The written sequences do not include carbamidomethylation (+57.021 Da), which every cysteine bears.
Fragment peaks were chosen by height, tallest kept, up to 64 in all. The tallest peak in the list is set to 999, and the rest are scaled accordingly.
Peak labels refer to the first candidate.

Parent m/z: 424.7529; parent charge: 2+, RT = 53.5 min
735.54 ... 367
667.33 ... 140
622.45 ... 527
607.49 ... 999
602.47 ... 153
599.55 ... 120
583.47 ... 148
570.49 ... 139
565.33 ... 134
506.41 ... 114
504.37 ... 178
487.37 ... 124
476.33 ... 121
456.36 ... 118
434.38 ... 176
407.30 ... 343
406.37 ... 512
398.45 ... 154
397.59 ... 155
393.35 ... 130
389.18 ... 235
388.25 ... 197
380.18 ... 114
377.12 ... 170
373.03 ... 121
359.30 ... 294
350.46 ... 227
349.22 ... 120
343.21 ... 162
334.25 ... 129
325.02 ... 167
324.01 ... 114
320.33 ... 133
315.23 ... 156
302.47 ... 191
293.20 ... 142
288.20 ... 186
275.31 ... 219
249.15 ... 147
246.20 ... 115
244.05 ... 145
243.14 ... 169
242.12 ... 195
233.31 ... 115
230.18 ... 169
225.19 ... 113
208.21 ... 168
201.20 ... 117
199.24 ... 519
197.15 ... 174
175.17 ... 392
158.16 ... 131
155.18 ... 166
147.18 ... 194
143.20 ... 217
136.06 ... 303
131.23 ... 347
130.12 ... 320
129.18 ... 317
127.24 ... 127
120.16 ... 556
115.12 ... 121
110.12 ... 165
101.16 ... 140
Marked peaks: {"y1 +R": 175.17, "y2 +A": 246.20, "y3 +F": 393.35, "y4 +L": 506.41, "y5 +T": 607.49, "y6 +Q": 735.54, "b2 +LQ": 242.12, "b3 +T": 343.21, "b4 +L": 456.36, "y1-NH3": 158.16, "b2-NH3": 225.19, "a3": 315.23, "imm(F)": 120.16}
Best hit: LQTLFAR
Posterior probability: 99%
Modifications: none
Formula: C39H65N11O10
Precursor mass error: -0.4 ppm
Explained intensity: 26%
Backbone bonds with an ion: 6 of 6
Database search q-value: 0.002
From protein: Cobyrinate a,c-diamide synthase (cbiA, Q9RZV2)
Location: 71-77
Taxon: Deinococcus radiodurans
Order not fixed by the main ion series: none

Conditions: For digestion, trypsin was used. MS2 fragmentation method: HCD. Fragments were measured at unit resolution, so match them within 0.5 m/z.